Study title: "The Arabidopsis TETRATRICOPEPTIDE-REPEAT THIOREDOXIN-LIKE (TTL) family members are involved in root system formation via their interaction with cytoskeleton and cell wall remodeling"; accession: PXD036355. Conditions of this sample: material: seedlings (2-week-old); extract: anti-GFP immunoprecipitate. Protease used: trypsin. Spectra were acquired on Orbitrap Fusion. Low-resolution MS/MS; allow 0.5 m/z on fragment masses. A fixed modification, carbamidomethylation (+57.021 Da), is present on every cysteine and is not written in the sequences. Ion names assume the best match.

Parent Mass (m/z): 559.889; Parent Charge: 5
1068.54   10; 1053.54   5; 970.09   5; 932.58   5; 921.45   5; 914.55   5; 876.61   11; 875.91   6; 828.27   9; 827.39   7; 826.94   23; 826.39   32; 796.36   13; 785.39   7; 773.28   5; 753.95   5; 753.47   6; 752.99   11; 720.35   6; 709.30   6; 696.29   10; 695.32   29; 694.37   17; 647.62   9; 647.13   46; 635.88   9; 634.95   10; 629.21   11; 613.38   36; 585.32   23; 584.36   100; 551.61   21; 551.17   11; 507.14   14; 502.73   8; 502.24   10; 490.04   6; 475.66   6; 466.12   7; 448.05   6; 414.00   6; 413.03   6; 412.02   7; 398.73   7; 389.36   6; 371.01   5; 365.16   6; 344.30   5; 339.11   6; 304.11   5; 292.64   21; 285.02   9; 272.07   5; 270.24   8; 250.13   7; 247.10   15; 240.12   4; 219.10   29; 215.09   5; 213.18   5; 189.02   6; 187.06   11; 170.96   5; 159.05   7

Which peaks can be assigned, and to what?
ion	m/z
y5	584.36
y17(3+)	647.13
y16(3+)	613.38
y14(2+)	826.39
a2	219.10
y5 iso1	585.32
y14(3+)	551.61
y5(2+)	292.64
b6	694.37
b2	247.10
y7	796.36
y13(2+)	752.99
y7(2+)	398.73
y15(2+)	875.91
y12(2+)	709.30
y17(2+)	970.09
y2	272.07
y9	1053.54
b3	304.11

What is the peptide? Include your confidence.
* FVGLNYYTSVFSNHLEKPDPSKPR (prob. 99%)

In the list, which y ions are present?
y2, y5, y7, y9, y12, y13, y14, y15, y16 and y17.

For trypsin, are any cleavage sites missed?
None.